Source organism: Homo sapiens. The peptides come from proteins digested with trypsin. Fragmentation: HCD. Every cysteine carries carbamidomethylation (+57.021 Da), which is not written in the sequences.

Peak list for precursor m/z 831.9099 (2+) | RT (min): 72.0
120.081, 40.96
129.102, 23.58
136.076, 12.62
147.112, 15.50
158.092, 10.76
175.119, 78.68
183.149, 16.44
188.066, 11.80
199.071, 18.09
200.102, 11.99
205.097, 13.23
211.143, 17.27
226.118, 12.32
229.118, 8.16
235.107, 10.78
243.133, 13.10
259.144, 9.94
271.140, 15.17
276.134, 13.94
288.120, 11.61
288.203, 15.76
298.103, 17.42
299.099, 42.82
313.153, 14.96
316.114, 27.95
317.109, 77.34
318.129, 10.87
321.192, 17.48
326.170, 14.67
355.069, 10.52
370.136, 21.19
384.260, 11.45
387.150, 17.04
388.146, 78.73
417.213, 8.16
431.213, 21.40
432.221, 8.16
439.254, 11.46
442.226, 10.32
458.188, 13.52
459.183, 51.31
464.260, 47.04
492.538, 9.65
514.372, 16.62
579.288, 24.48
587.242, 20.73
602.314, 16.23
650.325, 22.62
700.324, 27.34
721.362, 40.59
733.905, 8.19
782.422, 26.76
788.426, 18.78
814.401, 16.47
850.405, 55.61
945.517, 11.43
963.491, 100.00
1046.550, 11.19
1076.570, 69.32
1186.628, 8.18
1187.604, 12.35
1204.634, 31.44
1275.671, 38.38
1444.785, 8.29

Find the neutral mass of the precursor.
1661.805 Da, obtained as 2 × (m/z − 1.00728).

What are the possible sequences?
1. [Carbamyl]-GSEAAQLLEAADFAAR: 0.99

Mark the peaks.
ion	m/z
imm(F)	120.081
y1-NH3	158.092
y1	175.119
b2	188.066
AQ internal	200.102
LE internal	243.133
AAQ internal	271.140
SEA internal	288.120
b3-H2O	299.099
b3	317.109
b4-H2O	370.136
EAAD internal	387.150
b4	388.146
b5	459.183
y4	464.260
y5	579.288
b6	587.242
y6	650.325
b7	700.324
y7	721.362
y8	850.405
y9	963.491
y10	1076.570
y11-H2O	1186.628
y11-NH3	1187.604
y11	1204.634
y12	1275.671

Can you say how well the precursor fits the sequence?
Calculated m/z 831.9077 implies an error of +2.6 ppm.

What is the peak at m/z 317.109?
You are looking at b3 at m/z 317.109, which corresponds to the first 3 residues (GSE), charge 1+.

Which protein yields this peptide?
Guanosine-3',5'-bis(diphosphate) 3'-pyrophosphohydrolase MESH1 (HDDC3, Q8N4P3), residues 2 to 17.